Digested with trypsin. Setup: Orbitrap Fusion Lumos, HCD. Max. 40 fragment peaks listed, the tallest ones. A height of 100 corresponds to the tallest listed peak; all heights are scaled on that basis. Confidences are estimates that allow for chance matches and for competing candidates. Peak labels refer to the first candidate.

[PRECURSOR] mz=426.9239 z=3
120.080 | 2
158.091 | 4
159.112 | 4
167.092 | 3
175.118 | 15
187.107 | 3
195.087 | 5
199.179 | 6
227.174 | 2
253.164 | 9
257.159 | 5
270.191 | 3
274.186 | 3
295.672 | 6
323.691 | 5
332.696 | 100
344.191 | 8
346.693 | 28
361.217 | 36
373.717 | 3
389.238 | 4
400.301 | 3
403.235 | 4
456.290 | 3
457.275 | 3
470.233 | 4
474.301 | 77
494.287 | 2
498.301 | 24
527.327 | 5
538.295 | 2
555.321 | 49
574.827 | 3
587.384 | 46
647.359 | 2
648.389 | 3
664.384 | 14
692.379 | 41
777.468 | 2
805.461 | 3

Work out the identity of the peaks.
175.118: y1 +R, 274.186: y2 +V, 361.217: y3 +S, 474.301: y4 +I, 587.384: y5 +L, 270.191: b2 +IR, 498.301: b4 +ID, 555.321: b5 +G, 692.379: b6 +H, 346.693: b6²⁺, 805.461: b7 +L, 403.235: b7²⁺, 158.091: y1-NH3, 257.159: y2-NH3, 344.191: y3-NH3, 456.290: y4-H2O, 457.275: y4-NH3, 574.827: y10-NH3²⁺, 253.164: b2-NH3, 538.295: b5-NH3, 494.287: b9-H2O²⁺, 527.327: a5, 664.384: a6, 777.468: a7, 159.112: SV-CO internal, 167.092: GH-CO internal, 187.107: SV internal, 195.087: GH internal, 199.179: LI-CO internal, 227.174: LI internal

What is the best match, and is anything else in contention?
IRIDGHLISVR, secure, 99%

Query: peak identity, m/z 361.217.
The ion observed at m/z 361.217 is y3. It represents the last 3 residues (SVR), charge 1+.